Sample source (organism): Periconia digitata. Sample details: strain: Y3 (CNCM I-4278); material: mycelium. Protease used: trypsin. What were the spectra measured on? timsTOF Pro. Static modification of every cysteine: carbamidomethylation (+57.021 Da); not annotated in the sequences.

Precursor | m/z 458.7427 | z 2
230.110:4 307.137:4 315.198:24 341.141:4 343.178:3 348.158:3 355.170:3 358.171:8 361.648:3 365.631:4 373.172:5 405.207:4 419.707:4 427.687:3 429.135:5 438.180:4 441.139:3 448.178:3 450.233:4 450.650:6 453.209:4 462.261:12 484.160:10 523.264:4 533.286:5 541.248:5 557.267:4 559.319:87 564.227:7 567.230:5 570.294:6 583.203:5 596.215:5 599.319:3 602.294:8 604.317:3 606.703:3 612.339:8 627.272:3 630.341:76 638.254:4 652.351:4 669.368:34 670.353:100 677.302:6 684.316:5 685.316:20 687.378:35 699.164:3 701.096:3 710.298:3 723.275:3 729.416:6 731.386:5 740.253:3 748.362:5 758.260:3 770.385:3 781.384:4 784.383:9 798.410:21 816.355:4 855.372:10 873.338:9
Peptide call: TQQPFPAK
Confidence in the match: 0.95
Modified residues: none; Molecular formula: C42H65N11O12; Calculated monoisotopic mass: 915.4814 Da; Mass error: -11.5 ppm; Bond coverage: 5 of 7; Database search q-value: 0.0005; Protein match: Uncharacterized protein (PDIGIT_LOCUS951, A0A9W4XDK4); Taxon: Periconia digitata; Measured neutral mass: 915.471 Da; Order not fixed by the main ion series: T1-Q2, P6-A7
What each peak is:
230.110 4 b2
307.137 4 ?
315.198 24 y3
341.141 4 b3-NH3
343.178 3 ?
348.158 3 ?
355.170 3 ?
358.171 8 b3
361.648 3 ?
365.631 4 ?
373.172 5 ?
405.207 4 ?
419.707 4 ?
427.687 3 ?
429.135 5 ?
438.180 4 ?
441.139 3 ?
448.178 3 ?
450.233 4 parent-NH3(2+)
450.650 6 ?
453.209 4 ?
462.261 12 y4
484.160 10 ?
523.264 4 ?
533.286 5 ?
541.248 5 ?
557.267 4 ?
559.319 87 y5
564.227 7 ?
567.230 5 ?
570.294 6 ?
583.203 5 ?
596.215 5 ?
599.319 3 ?
602.294 8 b5
604.317 3 ?
606.703 3 ?
612.339 8 ?
627.272 3 ?
630.341 76 ?
638.254 4 ?
652.351 4 ?
669.368 34 ?
670.353 100 y6-NH3
677.302 6 ?
684.316 5 ?
685.316 20 ?
687.378 35 y6
699.164 3 ?
701.096 3 ?
710.298 3 ?
723.275 3 ?
729.416 6 ?
731.386 5 ?
740.253 3 ?
748.362 5 ?
758.260 3 ?
770.385 3 b7
781.384 4 ?
784.383 9 ?
798.410 21 y7-NH3
816.355 4 ?
855.372 10 ?
873.338 9 ?